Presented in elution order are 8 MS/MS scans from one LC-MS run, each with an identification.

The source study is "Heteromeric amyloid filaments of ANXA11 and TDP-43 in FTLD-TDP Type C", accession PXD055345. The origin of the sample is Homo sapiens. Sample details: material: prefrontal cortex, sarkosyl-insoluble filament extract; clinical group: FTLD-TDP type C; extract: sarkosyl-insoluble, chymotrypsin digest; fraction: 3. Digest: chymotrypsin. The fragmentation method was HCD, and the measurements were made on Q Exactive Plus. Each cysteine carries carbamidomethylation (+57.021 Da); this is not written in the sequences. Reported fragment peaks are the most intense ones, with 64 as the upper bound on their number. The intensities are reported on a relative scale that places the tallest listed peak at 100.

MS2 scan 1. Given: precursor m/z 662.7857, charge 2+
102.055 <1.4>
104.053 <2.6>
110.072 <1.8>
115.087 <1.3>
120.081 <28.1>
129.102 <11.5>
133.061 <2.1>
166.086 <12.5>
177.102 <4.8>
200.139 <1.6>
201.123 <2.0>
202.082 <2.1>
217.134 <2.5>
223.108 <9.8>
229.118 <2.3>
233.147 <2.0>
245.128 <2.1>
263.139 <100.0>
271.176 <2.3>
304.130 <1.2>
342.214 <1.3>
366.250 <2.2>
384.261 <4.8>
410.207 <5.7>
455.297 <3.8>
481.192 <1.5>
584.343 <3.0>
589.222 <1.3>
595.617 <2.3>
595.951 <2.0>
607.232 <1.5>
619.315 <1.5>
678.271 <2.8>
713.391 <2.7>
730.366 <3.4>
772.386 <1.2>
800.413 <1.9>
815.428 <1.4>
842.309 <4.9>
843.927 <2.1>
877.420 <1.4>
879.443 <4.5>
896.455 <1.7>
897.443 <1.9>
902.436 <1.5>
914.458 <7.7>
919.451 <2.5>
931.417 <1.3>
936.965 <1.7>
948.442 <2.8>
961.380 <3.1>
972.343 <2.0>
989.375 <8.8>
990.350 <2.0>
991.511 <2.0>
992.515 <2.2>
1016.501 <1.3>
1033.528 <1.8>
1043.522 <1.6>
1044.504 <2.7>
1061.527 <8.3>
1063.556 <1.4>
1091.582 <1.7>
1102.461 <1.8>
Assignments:
166.086  y1
223.108  y2
842.309  b7
989.375  b8
1102.461  b9
972.343  b8-NH3
961.380  a8
102.055  imm. E
104.053  imm. M
110.072  imm. H
120.081  imm. F
Best hit: MNTNHEDFIGF 0.90
Molecular formula: C58H81N15O19S | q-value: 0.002 | Order not shown by the fragments: M1-D7
Another precursor seems to contribute: AAKIAEESNFPF (2+, m/z 662.33): y2 263.139, b3 271.176, b4 384.261, y3 410.207, b5 455.297, b6 584.343, b8 800.413, b9 914.458, b10 1061.527

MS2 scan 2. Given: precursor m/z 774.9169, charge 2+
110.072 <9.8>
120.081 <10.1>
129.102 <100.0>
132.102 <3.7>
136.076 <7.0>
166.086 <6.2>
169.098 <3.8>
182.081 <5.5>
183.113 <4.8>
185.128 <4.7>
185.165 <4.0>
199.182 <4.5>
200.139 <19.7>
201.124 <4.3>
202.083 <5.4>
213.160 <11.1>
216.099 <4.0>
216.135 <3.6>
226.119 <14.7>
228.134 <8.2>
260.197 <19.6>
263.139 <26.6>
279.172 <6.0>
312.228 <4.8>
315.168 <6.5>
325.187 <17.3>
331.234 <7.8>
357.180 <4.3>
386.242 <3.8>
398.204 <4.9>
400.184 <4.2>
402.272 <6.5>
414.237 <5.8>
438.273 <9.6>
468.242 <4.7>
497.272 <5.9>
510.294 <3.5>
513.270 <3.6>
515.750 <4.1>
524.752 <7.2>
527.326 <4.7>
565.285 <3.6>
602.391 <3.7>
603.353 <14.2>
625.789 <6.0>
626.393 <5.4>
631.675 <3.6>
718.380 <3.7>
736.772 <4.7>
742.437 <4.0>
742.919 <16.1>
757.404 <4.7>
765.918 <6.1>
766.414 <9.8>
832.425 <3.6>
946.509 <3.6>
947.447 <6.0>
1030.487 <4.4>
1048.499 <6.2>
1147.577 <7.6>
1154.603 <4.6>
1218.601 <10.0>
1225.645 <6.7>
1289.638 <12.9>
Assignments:
132.102  y1
260.197  y2
331.234  y3
402.272  y4
602.391  y6
216.135  b2
386.242  b4
832.425  b8
947.447  b9
1048.499  b10
524.752  b10++
1147.577  b11
1218.601  b12
1289.638  b13
1030.487  b10-H2O
515.750  b10-H2O++
565.285  b11-H2O++
1154.603  b12-CH4SO
1225.645  b13-CH4SO
742.919  precursor-CH4SO++
765.918  precursor-H2O++
766.414  precursor-NH3++
Best hit: KSLGM(ox)AVEDTVAAKL 0.99
Molecular formula: C66H117N17O23S | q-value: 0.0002 | Order not shown by the fragments: K1-S2, L3-G4, M5-E8

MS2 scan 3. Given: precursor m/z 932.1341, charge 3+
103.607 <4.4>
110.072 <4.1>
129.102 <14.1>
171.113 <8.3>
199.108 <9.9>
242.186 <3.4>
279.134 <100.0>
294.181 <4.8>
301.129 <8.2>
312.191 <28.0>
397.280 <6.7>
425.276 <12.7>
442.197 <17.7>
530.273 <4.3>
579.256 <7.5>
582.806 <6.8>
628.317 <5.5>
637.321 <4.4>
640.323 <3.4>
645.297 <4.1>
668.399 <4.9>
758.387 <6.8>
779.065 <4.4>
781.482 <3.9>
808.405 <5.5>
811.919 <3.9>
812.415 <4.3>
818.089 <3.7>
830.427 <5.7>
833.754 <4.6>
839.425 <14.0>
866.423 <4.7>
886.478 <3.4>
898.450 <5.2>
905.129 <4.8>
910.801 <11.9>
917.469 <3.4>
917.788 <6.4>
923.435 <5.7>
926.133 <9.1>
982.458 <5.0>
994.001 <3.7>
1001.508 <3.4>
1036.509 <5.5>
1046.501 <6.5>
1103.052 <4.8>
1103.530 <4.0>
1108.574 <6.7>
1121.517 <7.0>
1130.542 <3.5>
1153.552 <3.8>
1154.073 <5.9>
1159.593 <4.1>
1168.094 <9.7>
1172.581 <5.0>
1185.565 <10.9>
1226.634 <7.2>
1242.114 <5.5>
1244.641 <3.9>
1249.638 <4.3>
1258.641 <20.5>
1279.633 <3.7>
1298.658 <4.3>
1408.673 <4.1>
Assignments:
279.134  y2
442.197  y3
579.256  y4
808.405  y6
923.435  y7
1036.509  y8
582.806  y9++
1279.633  y10
640.323  y10++
1408.673  y11
1121.517  y18++
1185.565  y19++
1242.114  y20++
1298.658  y21++
898.450  y22+++
199.108  b2
312.191  b3
425.276  b4
668.399  b6
781.482  b7
1172.581  b10
637.321  b11++
758.387  b13++
994.001  b17++
1108.574  b19++
1258.641  b21++
294.181  b3-H2O
628.317  b11-H2O++
1168.094  b20-H2O++
1249.638  b21-H2O++
171.113  a2
397.280  a4
910.801  precursor-CH4SO+++
926.133  precursor-H2O+++
242.186  IK internal
301.129  HY internal
530.273  TKHY internal
110.072  imm. H
Best hit: TPIIKDIM(ox)EDTIEDKLDTKHYPY 0.99
Molecular formula: C125H196N28O42S | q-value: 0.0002 | Order not shown by the fragments: M8-D10, T18-K19, P22-Y23

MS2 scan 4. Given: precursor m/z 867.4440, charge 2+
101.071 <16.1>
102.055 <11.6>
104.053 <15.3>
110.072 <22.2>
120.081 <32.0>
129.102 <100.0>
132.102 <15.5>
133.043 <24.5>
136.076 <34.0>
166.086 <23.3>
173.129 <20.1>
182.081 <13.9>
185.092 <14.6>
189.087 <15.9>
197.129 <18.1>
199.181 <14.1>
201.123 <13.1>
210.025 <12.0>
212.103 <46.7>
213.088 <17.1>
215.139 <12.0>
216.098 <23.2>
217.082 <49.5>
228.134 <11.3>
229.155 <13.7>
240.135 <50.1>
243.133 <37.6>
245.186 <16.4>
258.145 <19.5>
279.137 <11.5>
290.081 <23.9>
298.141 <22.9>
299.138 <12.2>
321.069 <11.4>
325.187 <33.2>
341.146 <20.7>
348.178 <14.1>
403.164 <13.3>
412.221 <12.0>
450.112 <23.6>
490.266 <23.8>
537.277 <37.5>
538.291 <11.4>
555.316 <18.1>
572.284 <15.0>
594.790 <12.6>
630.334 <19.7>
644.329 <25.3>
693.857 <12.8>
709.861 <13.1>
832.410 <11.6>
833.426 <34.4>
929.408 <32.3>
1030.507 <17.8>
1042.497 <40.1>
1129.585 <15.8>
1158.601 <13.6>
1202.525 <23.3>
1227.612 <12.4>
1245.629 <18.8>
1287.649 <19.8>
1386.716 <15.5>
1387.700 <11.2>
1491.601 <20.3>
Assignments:
132.102  y1
348.178  y3
258.145  b2
555.316  b5
594.790  b10++
1287.649  b11
644.329  b11++
1386.716  b12
693.857  b12++
243.133  y2-H2O
240.135  b2-H2O
538.291  b5-NH3
102.055  imm. E
104.053  imm. M
133.043  imm. C(cam)
Best hit: KEPSIKCVDMVVSEL 0.90
Molecular formula: C74H128N18O25S2 | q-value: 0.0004 | Order not shown by the fragments: K1-E2, P3-I5, K6-M10, S13-E14

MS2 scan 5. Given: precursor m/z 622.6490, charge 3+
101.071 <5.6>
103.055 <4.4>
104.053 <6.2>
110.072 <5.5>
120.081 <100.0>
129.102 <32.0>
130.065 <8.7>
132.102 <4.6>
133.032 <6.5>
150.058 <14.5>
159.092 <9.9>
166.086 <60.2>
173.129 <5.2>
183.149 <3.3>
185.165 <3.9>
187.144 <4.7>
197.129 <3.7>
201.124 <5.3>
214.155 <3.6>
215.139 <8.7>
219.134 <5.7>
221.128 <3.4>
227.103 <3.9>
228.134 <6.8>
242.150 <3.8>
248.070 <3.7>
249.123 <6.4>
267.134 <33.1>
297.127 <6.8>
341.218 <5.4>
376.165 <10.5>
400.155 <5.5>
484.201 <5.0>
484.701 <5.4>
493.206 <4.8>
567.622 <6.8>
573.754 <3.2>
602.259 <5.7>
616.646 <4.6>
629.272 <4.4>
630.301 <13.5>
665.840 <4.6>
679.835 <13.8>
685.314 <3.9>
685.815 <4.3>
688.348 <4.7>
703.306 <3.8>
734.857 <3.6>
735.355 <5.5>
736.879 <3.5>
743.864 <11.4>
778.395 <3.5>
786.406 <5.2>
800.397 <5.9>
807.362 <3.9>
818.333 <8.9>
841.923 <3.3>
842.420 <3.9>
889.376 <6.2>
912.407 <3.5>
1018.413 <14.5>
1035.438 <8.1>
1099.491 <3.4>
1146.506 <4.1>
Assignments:
166.086  y1
267.134  y2
376.165  b3
602.259  b5
703.306  b6
818.333  b7
889.376  b8
1018.413  b9
1146.506  b10
573.754  b10++
630.301  b11++
679.835  b12++
743.864  b13++
800.397  b14++
249.123  y2-H2O
736.879  y13-H2O++
734.857  b13-H2O++
735.355  b13-NH3++
841.923  b15-H2O++
842.420  b15-NH3++
616.646  precursor-H2O+++
187.144  LT-CO internal
197.129  LT-H2O internal
214.155  QL-CO internal
215.139  LT internal
227.103  PE internal
228.134  VQ internal
242.150  QL internal
248.070  SC internal
341.218  LVQ internal
101.071  imm. Q
120.081  imm. F
Best hit: KSCPETDAEKLVQLTF 0.99
Molecular formula: C81H132N20O28S | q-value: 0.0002 | Order not shown by the fragments: K1-C3, P4-E5

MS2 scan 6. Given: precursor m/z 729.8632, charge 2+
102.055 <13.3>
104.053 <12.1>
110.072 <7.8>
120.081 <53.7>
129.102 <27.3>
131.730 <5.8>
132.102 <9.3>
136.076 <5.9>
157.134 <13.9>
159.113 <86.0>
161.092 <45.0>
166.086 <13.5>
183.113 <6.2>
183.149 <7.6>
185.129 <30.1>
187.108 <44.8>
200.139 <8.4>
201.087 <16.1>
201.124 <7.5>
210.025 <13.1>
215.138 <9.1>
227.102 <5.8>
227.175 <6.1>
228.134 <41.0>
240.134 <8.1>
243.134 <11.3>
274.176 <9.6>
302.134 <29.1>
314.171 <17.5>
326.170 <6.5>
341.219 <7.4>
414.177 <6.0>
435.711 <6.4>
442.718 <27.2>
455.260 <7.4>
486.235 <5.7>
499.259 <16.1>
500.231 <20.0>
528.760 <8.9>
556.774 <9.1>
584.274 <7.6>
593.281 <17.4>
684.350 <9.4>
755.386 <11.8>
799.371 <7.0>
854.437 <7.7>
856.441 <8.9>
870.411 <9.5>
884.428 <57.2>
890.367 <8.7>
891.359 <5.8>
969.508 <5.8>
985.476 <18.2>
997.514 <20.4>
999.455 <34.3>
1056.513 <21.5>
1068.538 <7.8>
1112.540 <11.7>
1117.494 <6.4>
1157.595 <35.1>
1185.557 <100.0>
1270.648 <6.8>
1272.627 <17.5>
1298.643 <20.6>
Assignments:
161.092  y2
274.176  y3
1157.595  y11
1272.627  y12
187.108  b2
302.134  b3
854.437  b8
985.476  b9
1056.513  b10
528.760  b10++
1185.557  b11
593.281  b11++
1298.643  b12
584.274  b11-H2O++
159.113  a2
1270.648  a12
157.134  LA-CO internal
185.129  LA internal
201.087  AE internal
215.138  EL-CO internal
243.134  EL internal
314.171  AEL internal
326.170  DPL internal
684.350  PLDRAM internal
102.055  imm. E
104.053  imm. M
Best hit: SVDPLDRAMAELAA 0.99
Molecular formula: C61H103N17O22S | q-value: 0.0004 | Order not shown by the fragments: S1-V2, P4-A8

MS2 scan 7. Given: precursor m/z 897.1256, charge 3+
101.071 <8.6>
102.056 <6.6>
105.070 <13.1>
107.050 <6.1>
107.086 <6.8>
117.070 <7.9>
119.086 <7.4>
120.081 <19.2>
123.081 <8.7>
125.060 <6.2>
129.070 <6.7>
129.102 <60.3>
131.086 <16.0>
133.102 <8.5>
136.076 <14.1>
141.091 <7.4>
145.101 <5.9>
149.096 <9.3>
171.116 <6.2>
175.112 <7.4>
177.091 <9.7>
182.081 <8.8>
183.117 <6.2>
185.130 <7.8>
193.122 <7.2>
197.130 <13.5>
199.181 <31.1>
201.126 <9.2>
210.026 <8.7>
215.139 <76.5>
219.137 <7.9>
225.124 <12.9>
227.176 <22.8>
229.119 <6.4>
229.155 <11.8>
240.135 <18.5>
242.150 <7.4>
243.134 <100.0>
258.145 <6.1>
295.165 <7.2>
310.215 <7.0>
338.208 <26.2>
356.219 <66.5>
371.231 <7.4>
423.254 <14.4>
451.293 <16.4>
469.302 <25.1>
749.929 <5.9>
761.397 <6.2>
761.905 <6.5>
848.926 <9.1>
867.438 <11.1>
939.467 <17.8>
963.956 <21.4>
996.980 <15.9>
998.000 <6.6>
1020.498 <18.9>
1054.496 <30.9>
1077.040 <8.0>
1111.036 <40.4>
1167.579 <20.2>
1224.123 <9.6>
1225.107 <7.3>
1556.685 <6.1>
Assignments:
182.081  y1
295.165  y2
761.397  y13++
867.438  y15++
939.467  y17++
996.980  y18++
1054.496  y19++
1111.036  y20++
1167.579  y21++
1224.123  y22++
243.134  b2
356.219  b3
469.302  b4
848.926  b16++
225.124  b2-H2O
338.208  b3-H2O
451.293  b4-H2O
102.056  a1
215.139  a2
199.181  II-CO internal
227.176  II internal
229.119  ID internal
240.135  EK-H2O internal
242.150  QL internal
258.145  EK internal
371.231  LEK internal
101.071  imm. Q
136.076  imm. Y
761.905  y13++ isotope
Best hit: EIIIIDDGSPDGTRDVAEQLEKIY 0.99
Molecular formula: C117H189N29O43 | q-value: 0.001 | Order not shown by the fragments: E1-I2, G8-S9, P10-D11, G12-V16, A17-K22

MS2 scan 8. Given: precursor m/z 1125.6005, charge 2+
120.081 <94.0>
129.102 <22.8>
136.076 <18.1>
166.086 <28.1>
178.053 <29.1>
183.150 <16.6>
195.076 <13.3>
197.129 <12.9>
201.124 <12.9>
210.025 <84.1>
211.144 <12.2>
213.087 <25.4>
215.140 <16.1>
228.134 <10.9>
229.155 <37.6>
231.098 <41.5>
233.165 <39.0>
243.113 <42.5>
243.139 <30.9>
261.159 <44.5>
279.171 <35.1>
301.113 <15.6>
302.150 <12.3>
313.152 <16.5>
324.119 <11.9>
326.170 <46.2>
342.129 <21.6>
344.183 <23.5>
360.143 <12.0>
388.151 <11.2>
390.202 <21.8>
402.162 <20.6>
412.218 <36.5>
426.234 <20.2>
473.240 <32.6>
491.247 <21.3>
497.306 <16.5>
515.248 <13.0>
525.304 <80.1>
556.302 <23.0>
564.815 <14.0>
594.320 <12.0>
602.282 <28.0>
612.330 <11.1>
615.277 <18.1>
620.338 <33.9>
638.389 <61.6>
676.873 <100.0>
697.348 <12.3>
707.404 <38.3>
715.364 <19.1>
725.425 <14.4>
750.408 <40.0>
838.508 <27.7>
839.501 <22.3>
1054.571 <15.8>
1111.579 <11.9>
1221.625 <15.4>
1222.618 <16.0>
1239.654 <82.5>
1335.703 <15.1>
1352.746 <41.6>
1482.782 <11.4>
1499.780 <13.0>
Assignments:
166.086  y1
279.171  y2
211.144  b2
426.234  b4
525.304  b5
638.389  b6
725.425  b7
838.508  b8
1054.571  b10
1111.579  b11
1239.654  b12
1352.746  b13
261.159  y2-H2O
390.202  y3-H2O
491.247  y4-H2O
707.404  b7-H2O
1222.618  b12-NH3
1335.703  b13-NH3
1482.782  b14-NH3
183.150  a2
497.306  a5
301.113  DGQ internal
313.152  PTN internal
326.170  LET-H2O internal
342.129  ETE-H2O internal
344.183  LET internal
360.143  ETE internal
402.162  TDGQ internal
412.218  PTNV internal
120.081  imm. F
Best hit: IPTNVISITDGQIFLETELF 0.99
Molecular formula: C104H164N22O33 | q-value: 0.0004 | Order not shown by the fragments: I1-P2, T3-N4, T9-D10, F14-E18